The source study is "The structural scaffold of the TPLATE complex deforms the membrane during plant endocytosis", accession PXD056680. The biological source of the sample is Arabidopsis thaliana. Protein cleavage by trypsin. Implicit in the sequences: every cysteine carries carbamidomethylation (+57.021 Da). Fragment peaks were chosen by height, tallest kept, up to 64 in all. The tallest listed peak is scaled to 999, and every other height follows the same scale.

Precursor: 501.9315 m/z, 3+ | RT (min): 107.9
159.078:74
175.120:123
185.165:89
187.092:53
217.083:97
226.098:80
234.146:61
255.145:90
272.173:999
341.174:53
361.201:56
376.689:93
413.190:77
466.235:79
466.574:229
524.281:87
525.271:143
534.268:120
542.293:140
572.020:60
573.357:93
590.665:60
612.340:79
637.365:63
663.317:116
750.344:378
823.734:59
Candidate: GTNVGIIVSEFDPR
Assignment confidence: 0.99
PTMs: none
Elemental formula: C66H106N18O22
Calculated mass: 1502.7729 Da
Precursor error: -0.2 ppm
Share of listed intensity explained: 67%
Bonds covered: 7 of 13
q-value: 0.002
Precursor neutral mass: 1502.773 Da
Peptide ends: one end was not made by the enzyme
Explained peaks: 159.078 -> b2+ | 175.120 -> y1+ | 217.083 -> internal SE | 255.145 -> y2-NH3+ | 272.173 -> y2+ | 524.281 -> b6-H2O+ | 525.271 -> b6-NH3+ | 534.268 -> y4+ | 542.293 -> b6+ | 637.365 -> b7-H2O+ | 663.317 -> y5+ | 750.344 -> y6+